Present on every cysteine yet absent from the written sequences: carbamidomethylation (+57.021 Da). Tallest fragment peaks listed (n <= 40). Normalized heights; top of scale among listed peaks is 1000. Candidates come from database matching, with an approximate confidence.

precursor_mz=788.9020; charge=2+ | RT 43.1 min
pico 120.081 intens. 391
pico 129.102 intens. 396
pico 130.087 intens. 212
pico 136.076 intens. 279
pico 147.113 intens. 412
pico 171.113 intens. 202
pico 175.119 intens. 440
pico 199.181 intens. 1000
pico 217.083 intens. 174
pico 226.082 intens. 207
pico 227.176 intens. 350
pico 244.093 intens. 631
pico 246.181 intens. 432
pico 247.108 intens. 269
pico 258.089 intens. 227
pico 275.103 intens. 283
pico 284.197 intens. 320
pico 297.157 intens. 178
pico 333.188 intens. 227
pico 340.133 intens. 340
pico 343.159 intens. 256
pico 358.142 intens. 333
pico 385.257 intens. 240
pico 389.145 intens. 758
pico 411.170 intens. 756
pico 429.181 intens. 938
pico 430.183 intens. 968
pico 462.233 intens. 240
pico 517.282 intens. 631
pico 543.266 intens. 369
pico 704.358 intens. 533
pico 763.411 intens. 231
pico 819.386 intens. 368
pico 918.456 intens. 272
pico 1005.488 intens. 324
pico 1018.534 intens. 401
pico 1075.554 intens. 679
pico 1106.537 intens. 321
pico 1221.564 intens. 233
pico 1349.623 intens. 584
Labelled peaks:
y1 175.119
y3 385.257
y6 763.411
y9 1018.534
y10 1075.554
b2 275.103
b3 389.145
a2 247.108
immonium Y 136.076
Putative peptide: [-17.0265]-QYNIGPSASQYPLR
Confidence: fairly confident, 95%
PTMs: cyclisation to pyroglutamate on the N-terminus; Formula: C71H105N19O22; Calculated monoisotopic mass: 1575.7682 Da; Share of listed intensity explained: 22%; Bond coverage: 7 of 13; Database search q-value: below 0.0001; Observed mass: 1575.789 Da; Stretches of unproven order: Q1-Y2, P6-A8, S9-Y11, P12-L13
Probably co-isolated: ILGADTSVDLEETGR, charge 2, m/z 788.39; its peaks: b2 227.176, b3 284.197, y3 333.188, y4 462.233, y6 704.358, y7 819.386, y8 918.456, y9 1005.488, y10 1106.537, y11 1221.564, y13 1349.623

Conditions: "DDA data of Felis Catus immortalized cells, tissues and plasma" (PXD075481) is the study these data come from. The origin of the sample is Felis catus. Conditions of this sample: material: brain tissue; health: healthy. Enzyme used for proteolysis: trypsin. For these measurements the instrument was Q Exactive HF and fragmentation was done by HCD.